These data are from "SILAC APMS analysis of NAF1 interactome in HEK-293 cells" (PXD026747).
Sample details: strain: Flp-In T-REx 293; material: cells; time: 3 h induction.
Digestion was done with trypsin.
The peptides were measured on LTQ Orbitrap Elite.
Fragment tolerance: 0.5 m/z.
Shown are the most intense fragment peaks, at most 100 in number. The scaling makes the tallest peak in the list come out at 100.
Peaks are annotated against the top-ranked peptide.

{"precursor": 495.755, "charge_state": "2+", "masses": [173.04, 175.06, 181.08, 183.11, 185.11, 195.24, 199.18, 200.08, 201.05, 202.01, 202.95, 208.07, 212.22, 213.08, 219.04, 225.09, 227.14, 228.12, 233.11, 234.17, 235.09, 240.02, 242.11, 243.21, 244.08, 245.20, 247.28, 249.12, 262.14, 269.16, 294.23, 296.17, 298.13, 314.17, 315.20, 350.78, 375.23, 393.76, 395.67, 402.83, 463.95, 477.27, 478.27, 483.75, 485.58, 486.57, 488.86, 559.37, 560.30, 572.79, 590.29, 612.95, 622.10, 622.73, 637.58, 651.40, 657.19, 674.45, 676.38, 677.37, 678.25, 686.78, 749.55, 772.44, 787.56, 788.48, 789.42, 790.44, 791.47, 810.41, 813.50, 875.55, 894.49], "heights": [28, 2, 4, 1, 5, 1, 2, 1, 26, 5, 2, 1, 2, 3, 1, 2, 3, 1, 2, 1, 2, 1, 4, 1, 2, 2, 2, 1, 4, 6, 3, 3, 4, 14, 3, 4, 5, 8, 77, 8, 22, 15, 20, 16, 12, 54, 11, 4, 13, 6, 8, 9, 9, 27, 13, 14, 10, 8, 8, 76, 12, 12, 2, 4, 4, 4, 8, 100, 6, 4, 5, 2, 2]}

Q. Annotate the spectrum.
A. y1 181.08, y4 590.29, y5 677.37, y6 790.44, y6++ 395.67, b2 201.05, b3 314.17, b7 810.41, y6-H2O 772.44, a2 173.04, precursor-H2O++ 486.57, y5 M+1 678.25, y6 M+1 791.47

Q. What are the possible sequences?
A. SIISM(+15.99)FDR(+6.02) [0.98]

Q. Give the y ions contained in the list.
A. y1, y4, y5 and y6.